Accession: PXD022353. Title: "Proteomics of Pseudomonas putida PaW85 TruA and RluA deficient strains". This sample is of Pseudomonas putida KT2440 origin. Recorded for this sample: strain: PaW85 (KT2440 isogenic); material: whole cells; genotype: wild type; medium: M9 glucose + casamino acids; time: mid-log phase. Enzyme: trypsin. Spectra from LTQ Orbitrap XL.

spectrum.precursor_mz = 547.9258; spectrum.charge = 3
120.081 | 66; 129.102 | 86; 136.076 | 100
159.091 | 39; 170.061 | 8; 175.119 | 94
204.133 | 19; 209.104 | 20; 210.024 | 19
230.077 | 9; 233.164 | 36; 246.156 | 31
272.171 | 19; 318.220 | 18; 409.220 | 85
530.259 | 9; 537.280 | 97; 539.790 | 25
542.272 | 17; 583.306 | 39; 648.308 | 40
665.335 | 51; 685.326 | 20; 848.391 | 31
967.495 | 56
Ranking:
1. LFAHTDYEQQYAR (prob. 99%)
Modified residues: none
Elemental formula: C74H104N20O23
Mass error: -1.7 ppm
Intensity explained: 65%
Backbone bonds with an ion: 7 of 12
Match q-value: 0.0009
Protein match: ABC transporter, ATP-binding protein/permease protein (PP_4542, Q88EC4)
Residues: 237-249
Order not shown by the fragments: L1-D6
Assignments: 120.081 = imm. F; 136.076 = imm. Y; 175.119 = y1; 209.104 = internal AH; 233.164 = a2; 246.156 = y2; 409.220 = y3; 537.280 = y4; 648.308 = y5-NH3; 665.335 = y5; 685.326 = b6; 848.391 = b7